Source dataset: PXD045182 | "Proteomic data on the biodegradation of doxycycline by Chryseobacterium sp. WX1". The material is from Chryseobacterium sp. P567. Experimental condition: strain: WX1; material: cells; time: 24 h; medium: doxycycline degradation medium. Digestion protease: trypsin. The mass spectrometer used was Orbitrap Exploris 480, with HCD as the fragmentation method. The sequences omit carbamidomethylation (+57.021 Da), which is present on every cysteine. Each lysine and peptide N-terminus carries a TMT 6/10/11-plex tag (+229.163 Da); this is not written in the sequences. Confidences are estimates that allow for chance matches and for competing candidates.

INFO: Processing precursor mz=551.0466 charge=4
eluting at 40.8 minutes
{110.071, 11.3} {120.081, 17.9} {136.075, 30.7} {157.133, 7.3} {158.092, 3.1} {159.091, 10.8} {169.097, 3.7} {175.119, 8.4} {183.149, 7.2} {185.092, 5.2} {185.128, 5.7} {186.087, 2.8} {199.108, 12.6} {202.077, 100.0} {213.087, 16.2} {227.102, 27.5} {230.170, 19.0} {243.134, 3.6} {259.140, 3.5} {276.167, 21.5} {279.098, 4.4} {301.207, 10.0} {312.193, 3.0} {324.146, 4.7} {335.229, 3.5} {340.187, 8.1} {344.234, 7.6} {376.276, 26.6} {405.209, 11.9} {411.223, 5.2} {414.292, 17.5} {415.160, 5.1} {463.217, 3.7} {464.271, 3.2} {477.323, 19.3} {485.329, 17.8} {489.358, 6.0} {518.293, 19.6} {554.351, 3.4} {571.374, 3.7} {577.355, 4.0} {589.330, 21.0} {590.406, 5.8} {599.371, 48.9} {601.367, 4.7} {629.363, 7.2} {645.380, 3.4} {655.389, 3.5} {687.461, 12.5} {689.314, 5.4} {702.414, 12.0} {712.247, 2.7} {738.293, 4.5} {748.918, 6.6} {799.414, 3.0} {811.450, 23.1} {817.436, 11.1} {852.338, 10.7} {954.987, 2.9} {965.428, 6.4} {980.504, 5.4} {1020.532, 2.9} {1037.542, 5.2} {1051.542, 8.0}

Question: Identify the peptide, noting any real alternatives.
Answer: ALANPDPEIAYDLALETR [firm]

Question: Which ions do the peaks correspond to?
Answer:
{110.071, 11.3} [unassigned] {120.081, 17.9} [unassigned] {136.075, 30.7} [Imm-Y] {157.133, 7.3} [unassigned] {158.092, 3.1} [y1-NH3] {159.091, 10.8} [unassigned] {169.097, 3.7} [unassigned] {175.119, 8.4} [y1] {183.149, 7.2} [unassigned] {185.092, 5.2} [unassigned] {185.128, 5.7} [unassigned] {186.087, 2.8} [unassigned] {199.108, 12.6} [unassigned] {202.077, 100.0} [unassigned] {213.087, 16.2} [unassigned] {227.102, 27.5} [unassigned] {230.170, 19.0} [cleaved tag] {243.134, 3.6} [unassigned] {259.140, 3.5} [y2-NH3] {276.167, 21.5} [y2] {279.098, 4.4} [unassigned] {301.207, 10.0} [b1] {312.193, 3.0} [unassigned] {324.146, 4.7} [unassigned] {335.229, 3.5} [unassigned] {340.187, 8.1} [int. PEI] {344.234, 7.6} [unassigned] {376.276, 26.6} [unassigned] {405.209, 11.9} [y3] {411.223, 5.2} [int. PEIA] {414.292, 17.5} [b2] {415.160, 5.1} [unassigned] {463.217, 3.7} [int. IAYD] {464.271, 3.2} [unassigned] {477.323, 19.3} [unassigned] {485.329, 17.8} [b3] {489.358, 6.0} [unassigned] {518.293, 19.6} [y4] {554.351, 3.4} [unassigned] {571.374, 3.7} [a4] {577.355, 4.0} [unassigned] {589.330, 21.0} [y5] {590.406, 5.8} [unassigned] {599.371, 48.9} [b4] {601.367, 4.7} [unassigned] {629.363, 7.2} [unassigned] {645.380, 3.4} [unassigned] {655.389, 3.5} [unassigned] {687.461, 12.5} [unassigned] {689.314, 5.4} [int. PEIAYD] {702.414, 12.0} [y6] {712.247, 2.7} [unassigned] {738.293, 4.5} [unassigned] {748.918, 6.6} [unassigned] {799.414, 3.0} [unassigned] {811.450, 23.1} [b6] {817.436, 11.1} [y7] {852.338, 10.7} [unassigned] {954.987, 2.9} [unassigned] {965.428, 6.4} [unassigned] {980.504, 5.4} [y8] {1020.532, 2.9} [unassigned] {1037.542, 5.2} [b8] {1051.542, 8.0} [y9]

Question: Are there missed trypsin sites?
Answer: Count: 0.

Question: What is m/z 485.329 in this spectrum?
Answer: What appears at m/z 485.329 is b3, namely the first 3 residues (ALA), charge 1+.